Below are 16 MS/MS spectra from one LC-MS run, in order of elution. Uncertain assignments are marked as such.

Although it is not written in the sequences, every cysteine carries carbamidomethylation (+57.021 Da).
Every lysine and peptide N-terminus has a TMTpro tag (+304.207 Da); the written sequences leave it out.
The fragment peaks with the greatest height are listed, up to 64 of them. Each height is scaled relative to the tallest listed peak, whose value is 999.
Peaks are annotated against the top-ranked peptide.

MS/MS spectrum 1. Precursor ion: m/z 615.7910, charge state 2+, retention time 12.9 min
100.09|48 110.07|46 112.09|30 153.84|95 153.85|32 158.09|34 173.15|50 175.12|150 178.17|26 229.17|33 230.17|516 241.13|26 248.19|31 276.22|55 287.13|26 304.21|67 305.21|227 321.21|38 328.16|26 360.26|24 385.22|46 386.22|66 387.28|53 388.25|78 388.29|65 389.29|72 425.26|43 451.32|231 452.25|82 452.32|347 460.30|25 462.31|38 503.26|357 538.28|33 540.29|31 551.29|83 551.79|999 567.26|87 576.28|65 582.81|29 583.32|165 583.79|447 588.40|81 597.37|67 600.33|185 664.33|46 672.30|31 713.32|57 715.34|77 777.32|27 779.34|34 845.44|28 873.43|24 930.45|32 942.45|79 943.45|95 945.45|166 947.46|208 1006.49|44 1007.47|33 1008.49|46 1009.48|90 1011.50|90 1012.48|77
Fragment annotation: -
Candidate sequences: not identified

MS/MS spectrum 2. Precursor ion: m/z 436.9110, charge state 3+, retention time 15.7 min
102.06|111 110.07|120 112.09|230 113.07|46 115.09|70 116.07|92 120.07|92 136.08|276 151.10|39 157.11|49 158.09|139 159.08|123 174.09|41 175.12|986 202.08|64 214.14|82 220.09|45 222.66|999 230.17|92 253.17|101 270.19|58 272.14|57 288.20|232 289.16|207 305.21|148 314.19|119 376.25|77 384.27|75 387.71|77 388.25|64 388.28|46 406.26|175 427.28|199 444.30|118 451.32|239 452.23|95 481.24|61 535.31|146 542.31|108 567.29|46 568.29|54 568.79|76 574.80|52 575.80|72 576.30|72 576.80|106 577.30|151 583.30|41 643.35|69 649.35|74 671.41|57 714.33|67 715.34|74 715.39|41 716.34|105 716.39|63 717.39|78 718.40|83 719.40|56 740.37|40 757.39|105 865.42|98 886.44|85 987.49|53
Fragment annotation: immonium E (102.06); immonium R-NH3 (112.09); y1-H2O (157.11); y1-NH3 (158.09); y1 (175.12); y3-NH3++ (214.14); y3++ (222.66); internal IR (270.19); tag ion (305.21); y2-NH3 (314.19); y6++ (387.71); b1 (406.26); y3-NH3 (427.28); y3 (444.30); b2 (535.31); y4-NH3 (542.31); y5-NH3 (643.35); b3 (649.35); y6-NH3 (757.39); b5 (865.42); y7-NH3 (886.44)
Candidate sequences:
1. TENTDIRR	almost certain
Theoretical neutral mass: 1307.7118 Da; Error: -0.5 ppm; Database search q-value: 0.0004

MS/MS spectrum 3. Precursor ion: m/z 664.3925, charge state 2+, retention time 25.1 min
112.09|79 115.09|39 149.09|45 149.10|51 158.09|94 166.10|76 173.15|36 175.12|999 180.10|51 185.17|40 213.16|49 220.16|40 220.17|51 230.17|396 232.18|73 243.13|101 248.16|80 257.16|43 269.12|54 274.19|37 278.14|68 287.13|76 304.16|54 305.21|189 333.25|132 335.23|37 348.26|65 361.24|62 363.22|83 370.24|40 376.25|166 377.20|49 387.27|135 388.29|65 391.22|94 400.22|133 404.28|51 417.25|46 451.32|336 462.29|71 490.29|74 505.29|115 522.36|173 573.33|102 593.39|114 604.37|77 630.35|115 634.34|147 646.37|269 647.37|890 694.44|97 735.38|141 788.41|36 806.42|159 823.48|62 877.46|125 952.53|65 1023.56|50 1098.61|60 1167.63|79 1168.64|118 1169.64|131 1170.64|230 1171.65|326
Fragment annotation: tag ion (305.21); a1 (348.26); b1 (376.25); y1 (451.32); b2 (505.29); y2 (522.36); y3 (593.39); b3 (634.34); y4 (694.44); b4 (735.38); b5-H2O (788.41); b5 (806.42); y5 (823.48); b6 (877.46); y6 (952.53)
Candidate sequences:
1. AEETAAK	highly likely
Theoretical neutral mass: 1326.7640 Da; Error: +4.8 ppm; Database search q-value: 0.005

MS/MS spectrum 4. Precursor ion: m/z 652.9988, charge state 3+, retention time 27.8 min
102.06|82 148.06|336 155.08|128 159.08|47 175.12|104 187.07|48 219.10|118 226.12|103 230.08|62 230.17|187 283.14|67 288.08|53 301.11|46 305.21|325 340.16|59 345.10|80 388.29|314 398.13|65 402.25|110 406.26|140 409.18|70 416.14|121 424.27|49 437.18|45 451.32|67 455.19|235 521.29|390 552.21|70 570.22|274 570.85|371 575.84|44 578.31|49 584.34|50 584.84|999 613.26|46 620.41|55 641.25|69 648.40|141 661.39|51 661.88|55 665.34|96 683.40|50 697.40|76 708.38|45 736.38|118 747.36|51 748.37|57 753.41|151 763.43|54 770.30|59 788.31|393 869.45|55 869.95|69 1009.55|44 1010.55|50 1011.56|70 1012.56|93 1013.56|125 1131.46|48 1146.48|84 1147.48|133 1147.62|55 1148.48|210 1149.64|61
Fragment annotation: -
Candidate sequences: none found

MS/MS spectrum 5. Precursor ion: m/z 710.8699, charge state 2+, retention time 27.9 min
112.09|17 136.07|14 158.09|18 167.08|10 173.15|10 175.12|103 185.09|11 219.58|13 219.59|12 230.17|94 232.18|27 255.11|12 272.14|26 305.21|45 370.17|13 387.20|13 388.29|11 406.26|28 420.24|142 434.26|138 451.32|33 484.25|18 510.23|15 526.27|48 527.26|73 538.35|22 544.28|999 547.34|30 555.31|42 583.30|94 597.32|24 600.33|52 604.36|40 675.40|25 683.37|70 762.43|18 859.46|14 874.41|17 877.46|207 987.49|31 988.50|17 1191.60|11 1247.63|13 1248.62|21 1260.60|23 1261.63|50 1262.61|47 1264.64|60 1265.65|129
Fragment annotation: immonium R-NH3 (112.09); y1-NH3 (158.09); internal PS-H2O (167.08); y1 (175.12); internal PS (185.09); y2-NH3 (272.14); tag ion (305.21); internal PSAN (370.17); a1 (406.26); b1 (434.26); y5-H2O (526.27); y5-NH3 (527.26); y5 (544.28); b2 (547.34); b3 (604.36); b4 (675.40); b5 (762.43); b6 (877.46); y10 (987.49)
Candidate sequences:
1. ELGASDPSANR	almost certain
Theoretical neutral mass: 1419.7279 Da; Error: -1.8 ppm; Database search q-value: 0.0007

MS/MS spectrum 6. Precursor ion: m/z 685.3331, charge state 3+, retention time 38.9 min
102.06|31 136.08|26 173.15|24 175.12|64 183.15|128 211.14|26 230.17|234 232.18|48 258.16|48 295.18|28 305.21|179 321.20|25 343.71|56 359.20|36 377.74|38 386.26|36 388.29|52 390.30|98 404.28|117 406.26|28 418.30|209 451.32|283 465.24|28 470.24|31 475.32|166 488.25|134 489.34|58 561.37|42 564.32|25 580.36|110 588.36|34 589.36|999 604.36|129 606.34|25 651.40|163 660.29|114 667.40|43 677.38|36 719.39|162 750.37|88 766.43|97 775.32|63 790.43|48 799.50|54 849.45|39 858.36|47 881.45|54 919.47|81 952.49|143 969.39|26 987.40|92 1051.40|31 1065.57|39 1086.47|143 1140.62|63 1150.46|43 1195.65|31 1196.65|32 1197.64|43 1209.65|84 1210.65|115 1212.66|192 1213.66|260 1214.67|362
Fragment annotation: immonium E (102.06); tag ion (305.21); y1 (451.32); b1 (465.24); b2 (564.32); y2 (580.36); y3 (667.40); b4 (750.37); b5 (849.45)
Candidate sequences:
1. CVGEVM[Oxidation]EDM[Oxidation]SEK	highly likely
Theoretical neutral mass: 2052.9663 Da; Error: +5.4 ppm; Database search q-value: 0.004
Likely co-fragmented peptide: IADDAEK [z=2] - b2 (489.34); b3 (604.36); y3 (651.40); b4 (719.39); y4 (766.43); y5 (881.45); b6 (919.47); y6 (952.49)

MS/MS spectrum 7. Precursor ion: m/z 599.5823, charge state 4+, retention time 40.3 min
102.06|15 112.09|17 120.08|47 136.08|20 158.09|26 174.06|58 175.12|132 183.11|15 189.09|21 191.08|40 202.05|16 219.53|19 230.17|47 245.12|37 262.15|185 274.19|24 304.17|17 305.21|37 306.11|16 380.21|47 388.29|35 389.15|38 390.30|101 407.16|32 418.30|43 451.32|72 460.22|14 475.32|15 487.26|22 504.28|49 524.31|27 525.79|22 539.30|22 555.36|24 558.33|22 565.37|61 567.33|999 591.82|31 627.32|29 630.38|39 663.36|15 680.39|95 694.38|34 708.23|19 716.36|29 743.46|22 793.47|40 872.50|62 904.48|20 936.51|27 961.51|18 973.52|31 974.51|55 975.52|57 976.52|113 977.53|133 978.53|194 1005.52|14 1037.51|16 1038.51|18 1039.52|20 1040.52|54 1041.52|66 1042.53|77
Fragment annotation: immonium E (102.06); immonium R-NH3 (112.09); y1-NH3 (158.09); y1 (175.12); tag ion (305.21); y6++ (380.21); y8++ (487.26)
Candidate sequences:
1. VKVGEEGDVDGEEIRR	more likely than not

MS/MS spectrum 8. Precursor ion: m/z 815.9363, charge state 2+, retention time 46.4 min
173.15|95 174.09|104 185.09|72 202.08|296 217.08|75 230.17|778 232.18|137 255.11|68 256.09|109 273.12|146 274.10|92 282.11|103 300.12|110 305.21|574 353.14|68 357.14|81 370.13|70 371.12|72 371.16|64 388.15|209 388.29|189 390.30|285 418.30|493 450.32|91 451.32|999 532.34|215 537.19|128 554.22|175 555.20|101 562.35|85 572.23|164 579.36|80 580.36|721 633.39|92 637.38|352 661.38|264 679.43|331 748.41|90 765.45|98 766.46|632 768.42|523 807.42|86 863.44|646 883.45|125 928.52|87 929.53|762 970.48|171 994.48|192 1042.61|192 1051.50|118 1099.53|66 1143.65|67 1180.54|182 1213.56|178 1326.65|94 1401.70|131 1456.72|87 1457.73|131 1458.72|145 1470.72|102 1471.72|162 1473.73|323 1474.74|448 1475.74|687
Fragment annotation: internal ES (217.08); tag ion (305.21); a1 (390.30); b1 (418.30); y1 (451.32); b2 (532.34); y2-H2O (562.35); y2 (580.36); a3 (633.39); y3 (637.38); b3 (661.38); y4 (768.42); prec-NH3++ (807.42); b5 (863.44); y5 (883.45); y6 (970.48); b6 (994.48); b7 (1051.50); y7 (1099.53); b8 (1180.54); y8 (1213.56)
Candidate sequences:
1. LNESDMGEK	almost certain
Theoretical neutral mass: 1629.8529 Da; Error: +3.1 ppm; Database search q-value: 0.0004

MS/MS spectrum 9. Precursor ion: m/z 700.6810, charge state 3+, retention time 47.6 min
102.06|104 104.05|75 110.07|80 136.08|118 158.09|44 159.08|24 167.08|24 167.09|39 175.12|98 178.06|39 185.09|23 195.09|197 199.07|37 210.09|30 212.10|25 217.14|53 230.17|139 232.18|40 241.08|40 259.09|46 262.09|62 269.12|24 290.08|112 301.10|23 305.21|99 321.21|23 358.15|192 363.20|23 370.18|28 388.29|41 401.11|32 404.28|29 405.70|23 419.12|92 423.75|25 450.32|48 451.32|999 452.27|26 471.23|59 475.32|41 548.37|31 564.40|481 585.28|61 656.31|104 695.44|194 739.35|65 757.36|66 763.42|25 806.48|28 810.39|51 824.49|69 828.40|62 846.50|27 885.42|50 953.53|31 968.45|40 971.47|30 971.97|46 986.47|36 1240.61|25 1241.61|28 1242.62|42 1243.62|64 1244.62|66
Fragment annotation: -
Candidate sequences: unknown

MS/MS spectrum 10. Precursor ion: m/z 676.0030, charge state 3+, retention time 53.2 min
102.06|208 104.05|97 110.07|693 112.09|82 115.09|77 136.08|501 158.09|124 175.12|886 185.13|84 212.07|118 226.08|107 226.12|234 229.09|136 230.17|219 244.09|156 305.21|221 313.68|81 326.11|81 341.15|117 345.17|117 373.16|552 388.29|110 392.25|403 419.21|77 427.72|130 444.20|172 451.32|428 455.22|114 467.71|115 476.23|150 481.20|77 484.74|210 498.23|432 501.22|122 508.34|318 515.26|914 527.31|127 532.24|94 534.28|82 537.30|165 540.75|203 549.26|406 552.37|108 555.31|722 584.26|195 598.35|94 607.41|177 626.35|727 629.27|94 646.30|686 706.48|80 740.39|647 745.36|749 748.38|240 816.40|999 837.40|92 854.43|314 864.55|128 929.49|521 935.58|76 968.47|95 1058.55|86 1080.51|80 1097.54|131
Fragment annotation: immonium E (102.06); immonium M (104.05); immonium R-NH3 (112.09); immonium Y (136.08); y1-NH3 (158.09); y1 (175.12); internal LA (185.13); internal NE-H2O (226.08); internal PQ (226.12); internal NN (229.09); internal NE (244.09); tag ion (305.21); internal PQD (341.15); b1 (392.25); y4-NH3 (498.23); y4 (515.26); a2 (527.31); b2-H2O (537.30); b2 (555.31); a3 (598.35); b3 (626.35); y5-NH3 (629.27); y5 (646.30); b4 (740.39); y6 (745.36); y7 (816.40); b5-NH3 (837.40); b5 (854.43); y8 (929.49); b6 (968.47)
Candidate sequences:
1. SYANNNELAVMPQDR	almost certain
Theoretical neutral mass: 2024.9910 Da; Error: -1.9 ppm; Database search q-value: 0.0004

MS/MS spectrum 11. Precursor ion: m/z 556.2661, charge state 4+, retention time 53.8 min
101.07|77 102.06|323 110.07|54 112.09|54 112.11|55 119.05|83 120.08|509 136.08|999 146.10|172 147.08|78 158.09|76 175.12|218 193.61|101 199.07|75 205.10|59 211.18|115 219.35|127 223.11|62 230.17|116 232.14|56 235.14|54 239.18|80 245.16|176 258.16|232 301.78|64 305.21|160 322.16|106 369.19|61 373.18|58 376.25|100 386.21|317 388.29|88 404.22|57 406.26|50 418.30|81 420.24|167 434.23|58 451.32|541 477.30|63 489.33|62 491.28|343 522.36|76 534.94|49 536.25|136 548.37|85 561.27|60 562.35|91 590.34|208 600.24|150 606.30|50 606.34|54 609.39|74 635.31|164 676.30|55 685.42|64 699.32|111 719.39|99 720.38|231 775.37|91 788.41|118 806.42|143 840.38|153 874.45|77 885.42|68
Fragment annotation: immonium Q (101.07); immonium E (102.06); immonium R-NH3 (112.09); immonium F (120.08); immonium Y (136.08); y1-NH3 (158.09); y1 (175.12); y4++ (193.61); y2 (232.14); tag ion (305.21); y4-NH3 (369.19); y4 (386.21); b1 (406.26); b2 (477.30); y6 (606.30); b3 (606.34); b4 (720.38)
Candidate sequences:
1. TAENFANYTGDQGYPGGR	highly likely
Theoretical neutral mass: 2221.0361 Da; Error: -0.3 ppm; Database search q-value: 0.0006

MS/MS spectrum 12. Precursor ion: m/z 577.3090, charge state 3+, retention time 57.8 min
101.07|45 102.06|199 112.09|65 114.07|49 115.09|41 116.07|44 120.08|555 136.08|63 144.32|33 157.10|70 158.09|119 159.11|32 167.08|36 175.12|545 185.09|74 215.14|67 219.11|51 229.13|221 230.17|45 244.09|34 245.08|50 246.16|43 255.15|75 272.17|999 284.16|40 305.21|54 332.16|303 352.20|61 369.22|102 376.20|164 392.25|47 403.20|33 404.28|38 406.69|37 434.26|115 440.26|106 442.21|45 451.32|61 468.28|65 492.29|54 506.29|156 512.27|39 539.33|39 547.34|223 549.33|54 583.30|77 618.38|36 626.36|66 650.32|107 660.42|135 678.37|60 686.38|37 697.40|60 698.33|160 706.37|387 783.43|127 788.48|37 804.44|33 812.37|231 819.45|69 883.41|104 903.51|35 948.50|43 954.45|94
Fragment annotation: -
Candidate sequences: no peptide assigned
A peptide near this m/z would explain some peaks: ELLQDEASVAPPR [z=3] - y1 (175.12); y2 (272.17); y3 (369.22); y4 (440.26); y5 (539.33); b2 (547.34); y6 (626.36); b3 (660.42); y7 (697.40); b4 (788.48); b5 (903.51)

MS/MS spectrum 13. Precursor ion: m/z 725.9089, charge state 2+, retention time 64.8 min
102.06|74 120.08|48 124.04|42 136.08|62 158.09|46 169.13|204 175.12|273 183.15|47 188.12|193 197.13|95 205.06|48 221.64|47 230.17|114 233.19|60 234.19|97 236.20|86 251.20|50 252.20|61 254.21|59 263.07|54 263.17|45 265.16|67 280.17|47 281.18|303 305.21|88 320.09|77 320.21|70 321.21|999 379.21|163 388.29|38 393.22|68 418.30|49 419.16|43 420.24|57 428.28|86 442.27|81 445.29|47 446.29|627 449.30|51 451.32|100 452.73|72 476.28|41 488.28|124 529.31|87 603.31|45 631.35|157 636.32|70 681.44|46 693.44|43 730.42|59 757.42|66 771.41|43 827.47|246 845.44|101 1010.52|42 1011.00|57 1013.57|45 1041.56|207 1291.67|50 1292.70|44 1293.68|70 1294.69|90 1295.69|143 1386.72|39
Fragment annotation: immonium E (102.06); y1-NH3 (158.09); y1 (175.12); tag ion (305.21); b1 (418.30); y4 (476.28)
Candidate sequences:
1. LGEELEITSR	about even
Likely co-fragmented peptide: HSIDM[Oxidation]ETPVLEDALER [z=3] - y4 (488.28); b2 (529.31); y5 (603.31); b4 (757.42); y7 (845.44); y9 (1041.56)

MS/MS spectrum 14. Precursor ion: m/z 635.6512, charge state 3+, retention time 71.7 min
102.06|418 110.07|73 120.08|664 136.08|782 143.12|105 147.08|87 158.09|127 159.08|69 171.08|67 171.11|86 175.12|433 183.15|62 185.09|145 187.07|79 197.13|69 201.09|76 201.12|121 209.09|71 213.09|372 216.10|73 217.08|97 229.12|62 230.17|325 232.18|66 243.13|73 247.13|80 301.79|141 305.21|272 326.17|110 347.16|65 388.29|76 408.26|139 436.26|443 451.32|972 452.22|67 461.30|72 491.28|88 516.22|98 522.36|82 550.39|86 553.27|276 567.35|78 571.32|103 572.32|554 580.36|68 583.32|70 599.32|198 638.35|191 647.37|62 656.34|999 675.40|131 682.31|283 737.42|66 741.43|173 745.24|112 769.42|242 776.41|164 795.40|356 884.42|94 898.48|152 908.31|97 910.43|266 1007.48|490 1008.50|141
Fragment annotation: immonium E (102.06); immonium Y (136.08); internal GI-CO (143.12); y1-NH3 (158.09); internal GI (171.11); y1 (175.12); internal PD-CO (185.09); internal DL-CO (201.12); internal PD (213.09); internal DL (229.12); internal IE (243.13); tag ion (305.21); internal PDL (326.17); a1 (408.26); b1 (436.26); y3 (452.22); y4 (553.27); a2 (571.32); b2 (599.32); b3 (656.34); y5 (682.31); a4 (741.43); b4 (769.42); y6 (795.40); y7 (910.43); y8 (1007.48)
Candidate sequences:
1. MYGIEPDLETYNR	almost certain
Theoretical neutral mass: 1903.9311 Da; Error: +0.4 ppm; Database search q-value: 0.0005

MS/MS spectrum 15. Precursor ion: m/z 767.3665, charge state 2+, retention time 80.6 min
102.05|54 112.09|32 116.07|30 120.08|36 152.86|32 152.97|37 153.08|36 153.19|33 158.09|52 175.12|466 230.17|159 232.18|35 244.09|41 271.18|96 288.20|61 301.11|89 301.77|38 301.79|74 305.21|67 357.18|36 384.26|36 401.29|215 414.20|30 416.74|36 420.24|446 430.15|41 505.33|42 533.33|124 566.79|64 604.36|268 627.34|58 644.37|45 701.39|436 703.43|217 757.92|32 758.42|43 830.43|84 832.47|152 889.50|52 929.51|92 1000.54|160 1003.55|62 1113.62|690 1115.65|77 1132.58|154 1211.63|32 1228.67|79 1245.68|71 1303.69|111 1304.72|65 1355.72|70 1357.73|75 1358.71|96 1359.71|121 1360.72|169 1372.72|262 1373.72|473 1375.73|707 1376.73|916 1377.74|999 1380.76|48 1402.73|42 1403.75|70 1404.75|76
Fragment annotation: -
Candidate sequences: none found
A peptide near this m/z would explain some peaks: DLAVEGNEIIR [z=2] - y1 (175.12); y2 (288.20); y3 (401.29); b2 (533.33); b3 (604.36); y5 (644.37); y6 (701.39); b4 (703.43); y7 (830.43); b5 (832.47); b6 (889.50); y8 (929.51); y9 (1000.54); y10 (1113.62); b8 (1132.58)

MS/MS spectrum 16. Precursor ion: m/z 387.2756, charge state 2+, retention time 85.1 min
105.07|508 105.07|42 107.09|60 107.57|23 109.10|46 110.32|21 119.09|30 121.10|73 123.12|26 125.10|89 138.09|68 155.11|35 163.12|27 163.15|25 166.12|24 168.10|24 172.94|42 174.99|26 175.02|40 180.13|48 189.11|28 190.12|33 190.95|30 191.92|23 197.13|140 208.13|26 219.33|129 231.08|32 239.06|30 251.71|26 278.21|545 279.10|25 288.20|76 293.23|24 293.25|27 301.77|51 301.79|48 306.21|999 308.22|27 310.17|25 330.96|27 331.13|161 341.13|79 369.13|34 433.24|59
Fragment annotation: -
Candidate sequences: no confident match

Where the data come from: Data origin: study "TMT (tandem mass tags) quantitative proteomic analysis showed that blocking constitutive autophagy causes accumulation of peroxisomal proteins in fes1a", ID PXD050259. Origin (species): Arabidopsis thaliana. Sample conditions: material: seedlings; medium: MS solid medium. Enzyme: trypsin. Spectra were recorded on Q Exactive HF using HCD fragmentation.